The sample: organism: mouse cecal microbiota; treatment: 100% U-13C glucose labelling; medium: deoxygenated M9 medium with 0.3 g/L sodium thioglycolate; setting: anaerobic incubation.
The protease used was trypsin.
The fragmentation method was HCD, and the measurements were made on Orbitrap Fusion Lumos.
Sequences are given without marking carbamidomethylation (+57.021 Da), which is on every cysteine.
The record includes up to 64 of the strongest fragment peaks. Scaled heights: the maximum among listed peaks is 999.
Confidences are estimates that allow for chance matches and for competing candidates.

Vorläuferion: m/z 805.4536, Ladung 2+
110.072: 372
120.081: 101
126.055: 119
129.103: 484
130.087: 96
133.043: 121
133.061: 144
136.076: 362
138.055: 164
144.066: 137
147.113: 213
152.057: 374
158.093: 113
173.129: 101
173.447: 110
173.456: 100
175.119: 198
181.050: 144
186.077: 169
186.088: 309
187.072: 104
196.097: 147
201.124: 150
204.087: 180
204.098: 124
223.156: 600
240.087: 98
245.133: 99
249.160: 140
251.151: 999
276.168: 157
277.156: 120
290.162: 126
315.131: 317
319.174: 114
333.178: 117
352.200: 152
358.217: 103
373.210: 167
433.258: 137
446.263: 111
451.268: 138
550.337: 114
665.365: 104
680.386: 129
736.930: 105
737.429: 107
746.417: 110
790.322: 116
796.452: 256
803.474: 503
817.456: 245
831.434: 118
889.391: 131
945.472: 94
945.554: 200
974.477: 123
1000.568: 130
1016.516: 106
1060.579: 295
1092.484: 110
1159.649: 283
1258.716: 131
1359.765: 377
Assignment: HLTVVDKANVLASSR (near certain)
Mods: none
Formula: C69H120N22O22
Precursor error: -1.3 ppm
Explained intensity: 47%
Bond coverage: 9 of 14
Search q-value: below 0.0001
Order not fixed by the main ion series: N9-S14
Annotated peaks:
immonium H 110.072
y1-NH3 158.093
int(TV-CO) 173.129
y1 175.119
int(AN) 186.088
int(TV) 201.124
a2 223.156
b2 251.151
b3 352.200
b4-H2O 433.258
b4 451.268
b5 550.337
b6 665.365
y13 2+ 680.386
y14 2+ 736.930
y14 2+ iso1 737.429
y7 746.417
precursor-H2O 2+ 796.452
y8 817.456
y9 945.554
y10 1060.579
y11 1159.649
y12 1258.716
y13 1359.765